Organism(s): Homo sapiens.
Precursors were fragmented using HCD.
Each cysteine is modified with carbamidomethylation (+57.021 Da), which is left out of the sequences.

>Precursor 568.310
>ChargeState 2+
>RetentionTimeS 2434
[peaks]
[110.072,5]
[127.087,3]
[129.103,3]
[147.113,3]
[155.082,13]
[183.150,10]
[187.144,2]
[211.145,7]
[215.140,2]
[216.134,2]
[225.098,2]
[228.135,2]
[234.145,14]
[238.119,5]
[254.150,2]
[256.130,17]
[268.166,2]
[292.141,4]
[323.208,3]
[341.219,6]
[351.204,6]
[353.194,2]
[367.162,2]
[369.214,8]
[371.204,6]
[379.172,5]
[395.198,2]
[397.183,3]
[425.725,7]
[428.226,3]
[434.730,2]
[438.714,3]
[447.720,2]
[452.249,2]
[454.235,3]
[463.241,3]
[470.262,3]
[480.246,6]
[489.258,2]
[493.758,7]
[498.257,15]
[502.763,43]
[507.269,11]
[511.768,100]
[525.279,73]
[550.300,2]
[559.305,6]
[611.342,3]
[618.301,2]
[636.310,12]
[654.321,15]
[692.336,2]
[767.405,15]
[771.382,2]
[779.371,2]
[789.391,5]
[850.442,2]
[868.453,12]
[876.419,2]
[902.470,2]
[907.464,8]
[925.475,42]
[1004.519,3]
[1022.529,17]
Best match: IPGTLEPGHSK - secure, 99%
Mods: none; Theoretical neutral mass: 1134.6033 Da; Explained intensity: 90%; Bonds covered: 10 of 10; From protein: Myeloid cell surface antigen CD33 (CD33, P20138)
Identified fragments: 511.768 (y_10²⁺) | 525.279 (y_5) | 502.763 (y_10-H2O²⁺) | 925.475 (y_9) | 1022.529 (y_10) | 256.130 (internal-PGT) | 654.321 (y_6) | 498.257 (internal-PGTLE) | 767.405 (y_7) | 234.145 (y_2) | 155.082 (internal-PG) | 868.453 (y_8) | 636.310 (y_6-H2O) | 507.269 (y_5-H2O) | 183.150 (a_2) | 907.464 (y_9-H2O) | 369.214 (b_4) | 211.145 (b_2) | 425.725 (y_8-H2O²⁺) | 341.219 (a_4) | 559.305 (parent-H2O²⁺) | 371.204 (y_3) | 351.204 (b_4-H2O) | 238.119 (internal-PGT-H2O) | 110.072 (immonium H) | 379.172 (internal-PGHS) | 292.141 (internal-PGH) | 428.226 (y_4) | 454.235 (y_9-H2O²⁺) | 127.087 (internal-PG-CO) | 147.113 (y_1) | 129.103 (y_1-H2O) | 611.342 (b_6) | 1004.519 (y_10-H2O) | 463.241 (y_9²⁺) | 216.134 (y_2-H2O) | 353.194 (y_3-H2O) | 850.442 (y_8-H2O) | 268.166 (b_3) | 215.140 (internal-TL) | 902.470 (b_9) | 225.098 (internal-HS) | 187.144 (internal-TL-CO) | 434.730 (y_8²⁺)